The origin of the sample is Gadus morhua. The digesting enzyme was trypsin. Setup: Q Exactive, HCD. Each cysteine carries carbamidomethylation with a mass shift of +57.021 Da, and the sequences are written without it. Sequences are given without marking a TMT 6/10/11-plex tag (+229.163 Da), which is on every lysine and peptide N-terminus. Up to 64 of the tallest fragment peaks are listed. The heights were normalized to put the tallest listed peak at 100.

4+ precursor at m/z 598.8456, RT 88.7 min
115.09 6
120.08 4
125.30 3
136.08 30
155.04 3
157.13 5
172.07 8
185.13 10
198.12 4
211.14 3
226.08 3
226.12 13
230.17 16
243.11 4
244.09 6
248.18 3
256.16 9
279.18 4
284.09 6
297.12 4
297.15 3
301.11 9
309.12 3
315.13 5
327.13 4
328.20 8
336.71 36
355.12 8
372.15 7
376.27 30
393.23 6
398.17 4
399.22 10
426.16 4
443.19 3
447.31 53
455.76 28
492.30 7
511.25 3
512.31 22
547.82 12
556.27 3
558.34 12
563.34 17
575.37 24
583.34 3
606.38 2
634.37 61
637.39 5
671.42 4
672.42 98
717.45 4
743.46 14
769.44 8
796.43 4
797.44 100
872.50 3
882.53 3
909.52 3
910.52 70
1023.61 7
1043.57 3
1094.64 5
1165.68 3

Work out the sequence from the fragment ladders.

Since the precursor at m/z 598.8456 has charge 4+, its neutral mass is 2391.353 Da.

In the y series, reading runs from the C-terminus and begins at water plus a proton (19.018):
y1 376.27: +357.25 = K(+229.16)
y2 447.31: +71.04 = A
y3 575.37: +128.06 = Q
y4 672.42: +97.05 = P
y5 743.46: +71.04 = A
y6 872.50: +129.04 = E
y8 1043.57: +171.07 = a gap that may be G + N (this step gives no order)
Going from the last y ion to the whole peptide (MH+): 1348.79 = a gap, left open

b series, read from the N-terminus, beginning at a proton (1.007):
b1 393.23: +392.22 = Y with the terminal +229.16
b2 492.30: +99.07 = V
b3 563.34: +71.04 = A
b4 634.37: +71.03 = A
b5 797.44: +163.07 = Y
b6 910.52: +113.08 = L/I
b7 1023.61: +113.09 = L/I
b8 1094.64: +71.03 = A
b9 1165.68: +71.04 = A

Given the precursor mass, the b ion at 1165.68 and the y ion at 1043.57 break bonds that are 184.12 apart: a gap that may be A + L/I (this step gives no order)

Combined: YVAAYLLAA[184.12 Da][171.07 Da]EAPQAK. These steps give only the mass of each gap. Each L may be isoleucine.

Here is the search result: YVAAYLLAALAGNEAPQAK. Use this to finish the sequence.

- LA: calculated 184.121, observed 184.12
- GN: calculated 171.064, observed 171.07
The whole peptide comes to 2391.357 Da, against 2391.353 measured.

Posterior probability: 0.99
Identified fragments:
- b5, 797.44
- y4, 672.42
- b6, 910.52
- b4, 634.37
- y2, 447.31
- y4++, 336.71
- y1, 376.27
- imm Y, 136.08
- y3, 575.37
- b3, 563.34
- cleaved tag, 230.17
- y5, 743.46
- PQ internal, 226.12
- y3-NH3, 558.34
- LA internal, 185.13
- GNE internal, 301.11
- LAA internal, 256.16
- y4-NH3++, 328.20
- GN internal, 172.07
- a5, 769.44
- b7, 1023.61
- AGNE internal, 372.15
- b2, 492.30
- NE internal, 244.09
- b1, 393.23
- LA-CO internal, 157.13
- b8, 1094.64
- NEA internal, 315.13
- AGN internal, 243.11
- PQ-CO internal, 198.12
- NEA-H2O internal, 297.12
- b9, 1165.68
- APQ internal, 297.15
- y8, 1043.57
- y6, 872.50
- NE-H2O internal, 226.08
- a6, 882.53
- a4, 606.38